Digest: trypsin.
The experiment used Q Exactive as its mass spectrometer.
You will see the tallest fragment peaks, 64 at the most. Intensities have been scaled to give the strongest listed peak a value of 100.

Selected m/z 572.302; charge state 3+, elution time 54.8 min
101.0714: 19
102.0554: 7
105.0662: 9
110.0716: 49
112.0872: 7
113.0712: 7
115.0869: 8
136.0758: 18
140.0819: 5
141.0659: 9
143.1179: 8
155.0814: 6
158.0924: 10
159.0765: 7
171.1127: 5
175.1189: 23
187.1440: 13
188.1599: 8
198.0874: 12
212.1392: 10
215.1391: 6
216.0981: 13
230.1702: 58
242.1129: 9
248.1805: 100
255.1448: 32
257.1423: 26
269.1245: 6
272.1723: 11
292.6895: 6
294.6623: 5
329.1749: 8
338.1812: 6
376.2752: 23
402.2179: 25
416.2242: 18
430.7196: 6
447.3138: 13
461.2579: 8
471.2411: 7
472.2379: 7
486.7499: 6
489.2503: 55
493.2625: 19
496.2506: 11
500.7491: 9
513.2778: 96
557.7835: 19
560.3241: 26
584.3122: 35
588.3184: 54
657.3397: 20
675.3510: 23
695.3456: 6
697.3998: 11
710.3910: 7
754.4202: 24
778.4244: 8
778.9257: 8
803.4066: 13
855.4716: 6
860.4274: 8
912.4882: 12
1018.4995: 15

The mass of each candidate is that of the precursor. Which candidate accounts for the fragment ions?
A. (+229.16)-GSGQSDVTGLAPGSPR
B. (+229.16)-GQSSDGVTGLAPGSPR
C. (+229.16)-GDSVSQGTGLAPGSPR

Select C ((+229.16)-GDSVSQGTGLAPGSPR). For the b and y ions, the match counts are 11 for A, 11 for B and 18 for C.

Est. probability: 0.99
What each peak is:
ion	m/z
y5	513.2778
tag ion	230.1702
b3	489.2503
b4	588.3184
y6	584.3122
y2-NH3	255.1448
y5 2+	257.1423
a4	560.3241
b2	402.2179
y8	754.4202
b5	675.3510
y1	175.1189
y14 2+	657.3397
immonium Q	101.0714
y4	416.2242
b9	1018.4995
internal SQ	216.0981
b6	803.4066
internal SQ-H2O	198.0874
y10	912.4882
y5-NH3	496.2506
y2	272.1723
y7	697.3998
y1-NH3	158.0924
internal PGS	242.1129
internal GT-H2O	141.0659
internal GL-CO	143.1179
a3	461.2579
b7	860.4274
internal GT	159.0765
b3-H2O	471.2411
immonium R-NH3	112.0872
y9	855.4716
internal PG	155.0814
internal GL	171.1127